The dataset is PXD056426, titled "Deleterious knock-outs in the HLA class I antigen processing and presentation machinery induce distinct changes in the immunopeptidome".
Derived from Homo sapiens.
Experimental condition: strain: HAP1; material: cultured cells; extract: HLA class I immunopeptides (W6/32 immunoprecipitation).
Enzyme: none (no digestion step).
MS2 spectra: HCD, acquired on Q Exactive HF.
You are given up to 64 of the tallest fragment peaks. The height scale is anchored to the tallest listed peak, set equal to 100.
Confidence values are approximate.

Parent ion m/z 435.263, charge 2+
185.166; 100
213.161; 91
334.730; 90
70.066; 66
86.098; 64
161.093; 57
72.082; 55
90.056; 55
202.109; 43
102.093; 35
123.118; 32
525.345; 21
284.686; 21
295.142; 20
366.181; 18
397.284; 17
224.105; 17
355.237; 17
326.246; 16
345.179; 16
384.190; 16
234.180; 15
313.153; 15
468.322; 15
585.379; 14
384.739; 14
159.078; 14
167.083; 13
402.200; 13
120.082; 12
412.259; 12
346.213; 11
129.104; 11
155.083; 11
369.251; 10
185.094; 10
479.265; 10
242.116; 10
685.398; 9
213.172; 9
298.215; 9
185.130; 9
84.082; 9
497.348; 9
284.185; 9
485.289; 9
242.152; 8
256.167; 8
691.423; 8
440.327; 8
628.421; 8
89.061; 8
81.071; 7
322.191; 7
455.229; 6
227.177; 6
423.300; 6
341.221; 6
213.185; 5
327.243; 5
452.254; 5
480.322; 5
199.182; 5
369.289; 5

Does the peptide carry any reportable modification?
No modification to report.

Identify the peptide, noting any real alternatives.
VLLAAGPSAA 99%

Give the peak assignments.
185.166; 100 [a2+]
213.161; 91 [b2+]
334.730; 90 [unknown]
70.066; 66 [Imm-P]
86.098; 64 [Imm-L/I]
161.093; 57 [y2+]
72.082; 55 [Imm-V]
90.056; 55 [y1+]
202.109; 43 [unknown]
102.093; 35 [unknown]
123.118; 32 [unknown]
525.345; 21 [b6+]
284.686; 21 [unknown]
295.142; 20 [unknown]
366.181; 18 [unknown]
397.284; 17 [b4+]
224.105; 17 [internal GPS-H2O]
355.237; 17 [unknown]
326.246; 16 [b3+]
345.179; 16 [y4+]
384.190; 16 [y5-H2O+]
234.180; 15 [unknown]
313.153; 15 [internal AGPS]
468.322; 15 [b5+]
585.379; 14 [unknown]
384.739; 14 [unknown]
159.078; 14 [internal SA]
167.083; 13 [internal PS-H2O]
402.200; 13 [y5+]
120.082; 12 [unknown]
412.259; 12 [unknown]
346.213; 11 [unknown]
129.104; 11 [unknown]
155.083; 11 [internal GP]
369.251; 10 [internal LLAA]
185.094; 10 [internal PS]
479.265; 10 [unknown]
242.116; 10 [internal GPS]
685.398; 9 [unknown]
213.172; 9 [unknown]
298.215; 9 [internal LLA]
185.130; 9 [internal LA]
84.082; 9 [unknown]
497.348; 9 [a6+]
284.185; 9 [unknown]
485.289; 9 [unknown]
242.152; 8 [unknown]
256.167; 8 [internal LAA]
691.423; 8 [b8-H2O+]
440.327; 8 [a5+]
628.421; 8 [unknown]
89.061; 8 [unknown]
81.071; 7 [unknown]
322.191; 7 [unknown]
455.229; 6 [y6-H2O+]
227.177; 6 [internal LL]
423.300; 6 [unknown]
341.221; 6 [unknown]
213.185; 5 [unknown]
327.243; 5 [unknown]
452.254; 5 [unknown]
480.322; 5 [unknown]
199.182; 5 [internal LL-CO]
369.289; 5 [a4+]

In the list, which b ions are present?
b2, b3, b4, b5 and b6.